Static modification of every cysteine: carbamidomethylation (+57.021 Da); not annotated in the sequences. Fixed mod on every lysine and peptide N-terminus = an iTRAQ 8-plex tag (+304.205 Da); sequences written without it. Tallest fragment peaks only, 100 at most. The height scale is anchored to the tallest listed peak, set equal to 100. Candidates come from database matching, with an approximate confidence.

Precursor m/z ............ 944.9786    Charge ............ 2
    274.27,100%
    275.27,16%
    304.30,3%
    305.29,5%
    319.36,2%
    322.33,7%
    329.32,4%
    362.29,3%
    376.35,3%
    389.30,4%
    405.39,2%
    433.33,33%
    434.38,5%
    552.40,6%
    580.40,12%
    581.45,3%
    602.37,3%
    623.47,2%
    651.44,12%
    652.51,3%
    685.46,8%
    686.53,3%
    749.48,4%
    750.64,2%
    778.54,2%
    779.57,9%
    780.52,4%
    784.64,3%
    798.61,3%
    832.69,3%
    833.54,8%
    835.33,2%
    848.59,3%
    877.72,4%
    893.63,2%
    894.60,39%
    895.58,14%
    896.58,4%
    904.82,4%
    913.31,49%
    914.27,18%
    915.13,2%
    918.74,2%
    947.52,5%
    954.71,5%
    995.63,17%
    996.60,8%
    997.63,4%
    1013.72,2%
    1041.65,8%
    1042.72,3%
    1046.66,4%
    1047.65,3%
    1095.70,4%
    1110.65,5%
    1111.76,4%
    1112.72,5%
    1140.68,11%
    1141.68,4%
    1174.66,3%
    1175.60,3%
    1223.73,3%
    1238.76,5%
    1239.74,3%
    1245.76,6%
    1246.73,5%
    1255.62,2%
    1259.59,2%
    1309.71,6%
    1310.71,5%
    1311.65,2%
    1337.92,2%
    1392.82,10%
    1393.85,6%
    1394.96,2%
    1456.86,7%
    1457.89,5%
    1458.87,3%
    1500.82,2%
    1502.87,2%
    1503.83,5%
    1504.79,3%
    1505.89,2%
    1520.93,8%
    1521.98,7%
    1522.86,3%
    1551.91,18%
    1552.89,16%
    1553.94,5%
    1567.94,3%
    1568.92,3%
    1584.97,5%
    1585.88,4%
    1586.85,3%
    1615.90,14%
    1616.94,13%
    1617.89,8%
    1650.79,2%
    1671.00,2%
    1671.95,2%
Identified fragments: 274.27 y2, 389.30 y3, 405.39 a1, 433.33 b1, 434.38 b1 13C, 552.40 a2, 580.40 b2, 581.45 b2 13C, 602.37 y5, 623.47 a3, 651.44 b3, 652.51 b3 13C, 749.48 y6, 750.64 y6 13C, 779.57 b4, 780.52 b4 13C, 848.59 y7, 894.60 b5, 895.58 b5 13C, 995.63 y8, 996.60 y8 13C, 1013.72 a6, 1041.65 b6, 1042.72 b6 13C, 1110.65 y9, 1111.76 y9 13C, 1112.72 a7, 1140.68 b7, 1141.68 b7 13C, 1238.76 y10, 1239.74 y10 13C, 1309.71 y11, 1310.71 y11 13C, 1456.86 y12, 1457.89 y12 13C, 1500.82 b10, 1615.90 b11, 1616.94 b11 13C
Leading candidate: QFAQDFVM(ox)NVDVR, 99%
Modifications: oxidation on M8 | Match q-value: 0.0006 | Order not shown by the fragments: N9-V10, V12-R13

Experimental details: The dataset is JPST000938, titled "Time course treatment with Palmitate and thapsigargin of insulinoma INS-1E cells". The biological material was derived from Rattus rattus. Experimental condition: material: INS-1E insulinoma cells; strain: INS-1E. Proteolysis: trypsin. How were the spectra acquired? On LTQ Orbitrap Velos, using CID. Fragments were measured at unit resolution, so match them within 0.5 m/z.